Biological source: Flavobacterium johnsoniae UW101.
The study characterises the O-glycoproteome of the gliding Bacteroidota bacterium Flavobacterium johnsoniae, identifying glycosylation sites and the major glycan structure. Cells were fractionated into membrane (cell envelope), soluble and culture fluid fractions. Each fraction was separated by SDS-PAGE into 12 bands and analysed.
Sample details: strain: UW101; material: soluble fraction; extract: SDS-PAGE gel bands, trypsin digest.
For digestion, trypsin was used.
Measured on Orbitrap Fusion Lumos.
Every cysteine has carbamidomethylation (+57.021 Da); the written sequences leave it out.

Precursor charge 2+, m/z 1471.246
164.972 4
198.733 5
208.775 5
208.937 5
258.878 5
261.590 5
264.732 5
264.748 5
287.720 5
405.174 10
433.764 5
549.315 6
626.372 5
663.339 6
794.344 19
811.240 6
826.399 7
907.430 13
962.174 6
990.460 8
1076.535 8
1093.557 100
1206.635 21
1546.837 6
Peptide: [Delta:H(2)C(2)]-NTYFNQITASTQGGLIIPGIYSLSNSR (40%)
Annotated peaks: {"y6": 663.339, "y7": 826.399, "y10": 1093.557, "y11": 1206.635, "y15": 1546.837, "b3": 405.174, "b6": 794.344, "b7": 907.430, "y10-17": 1076.535, "b8-18": 990.460}